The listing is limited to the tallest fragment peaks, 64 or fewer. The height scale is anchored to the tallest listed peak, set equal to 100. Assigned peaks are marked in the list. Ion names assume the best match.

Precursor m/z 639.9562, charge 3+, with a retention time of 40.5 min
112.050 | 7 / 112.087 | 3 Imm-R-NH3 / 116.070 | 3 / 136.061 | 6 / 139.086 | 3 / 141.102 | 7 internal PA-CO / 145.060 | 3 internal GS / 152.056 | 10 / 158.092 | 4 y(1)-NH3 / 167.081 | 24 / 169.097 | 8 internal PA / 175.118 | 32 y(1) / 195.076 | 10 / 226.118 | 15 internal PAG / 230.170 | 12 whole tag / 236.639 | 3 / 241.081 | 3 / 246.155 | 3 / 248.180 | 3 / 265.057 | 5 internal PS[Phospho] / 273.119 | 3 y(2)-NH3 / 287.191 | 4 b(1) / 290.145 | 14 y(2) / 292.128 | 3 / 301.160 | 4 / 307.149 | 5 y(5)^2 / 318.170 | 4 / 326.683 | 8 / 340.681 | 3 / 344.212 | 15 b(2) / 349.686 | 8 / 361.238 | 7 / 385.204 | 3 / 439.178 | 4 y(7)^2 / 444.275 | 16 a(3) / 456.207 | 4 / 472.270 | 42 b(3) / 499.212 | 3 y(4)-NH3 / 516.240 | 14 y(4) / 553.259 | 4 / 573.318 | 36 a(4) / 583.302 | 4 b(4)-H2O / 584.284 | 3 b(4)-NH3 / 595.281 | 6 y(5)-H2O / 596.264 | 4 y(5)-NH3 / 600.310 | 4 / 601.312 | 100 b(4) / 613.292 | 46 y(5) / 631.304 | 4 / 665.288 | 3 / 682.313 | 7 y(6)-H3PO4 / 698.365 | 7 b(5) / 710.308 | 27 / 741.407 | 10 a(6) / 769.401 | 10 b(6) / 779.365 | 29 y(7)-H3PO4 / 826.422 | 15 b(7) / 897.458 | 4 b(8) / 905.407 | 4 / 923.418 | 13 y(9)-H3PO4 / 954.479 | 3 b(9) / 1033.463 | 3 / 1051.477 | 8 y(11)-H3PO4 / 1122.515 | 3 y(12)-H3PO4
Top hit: [TMT6plex]-GGQEPAGAGSPS[Phospho]PPEDR (secure)
Molecular formula: C73[13C]4H122N22[15N]O32P | Theoretical neutral mass: 1916.8468 Da | Precursor mass error: -0.0 ppm | Bonds covered: 14 of 16 | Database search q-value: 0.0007 | Protein match: Isoform 2 of Protocadherin-1 (PCDH1, Q08174-2) | Position in protein: 1162-1178

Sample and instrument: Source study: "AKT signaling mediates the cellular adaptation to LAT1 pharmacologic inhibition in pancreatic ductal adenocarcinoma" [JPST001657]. Sample organism: Homo sapiens. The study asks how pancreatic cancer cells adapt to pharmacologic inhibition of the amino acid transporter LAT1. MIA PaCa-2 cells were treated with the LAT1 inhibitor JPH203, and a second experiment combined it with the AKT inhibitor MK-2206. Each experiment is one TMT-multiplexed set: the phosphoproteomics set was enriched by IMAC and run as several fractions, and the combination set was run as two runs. Digestion: trypsin. The peptides were measured on Q Exactive.